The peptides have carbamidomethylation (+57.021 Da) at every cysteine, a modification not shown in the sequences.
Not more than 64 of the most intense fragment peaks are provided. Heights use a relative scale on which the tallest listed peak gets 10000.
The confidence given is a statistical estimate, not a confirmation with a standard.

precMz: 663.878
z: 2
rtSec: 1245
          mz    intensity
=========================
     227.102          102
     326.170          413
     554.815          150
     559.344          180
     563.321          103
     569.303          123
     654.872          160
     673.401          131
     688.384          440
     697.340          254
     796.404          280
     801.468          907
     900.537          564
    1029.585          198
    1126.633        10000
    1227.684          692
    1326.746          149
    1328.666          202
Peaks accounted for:
ion	m/z
y5	559.344
y6 +E	688.384
y7 +L	801.468
y8 +V	900.537
y9 +E	1029.585
y10 +P	1126.633
y11 +T	1227.684
y10-H2O++	554.815
precursor-H2O++	654.872
precursor	1326.746
PE internal	227.102
PEV internal	326.170
PEVLEE internal	697.340
Candidate: VTPEVLEEVIAK (prob. 99%)
PTMs: none
Elemental formula: C60H103N13O20
Bonds covered: 7 of 11
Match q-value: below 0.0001
Observed mass: 1325.741 Da
Stretches of unproven order: E8-K12

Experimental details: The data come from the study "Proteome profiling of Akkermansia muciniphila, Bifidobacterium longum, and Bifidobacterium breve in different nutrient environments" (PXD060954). The sample material stems from Akkermansia muciniphila ATCC BAA-835. The sample: strain: ATCC BAA-835; treatment: monoculture; medium: BHI base medium; material: cell pellet; time: 24 h. Proteolysis was carried out with trypsin. Mass spectrometer: timsTOF Pro.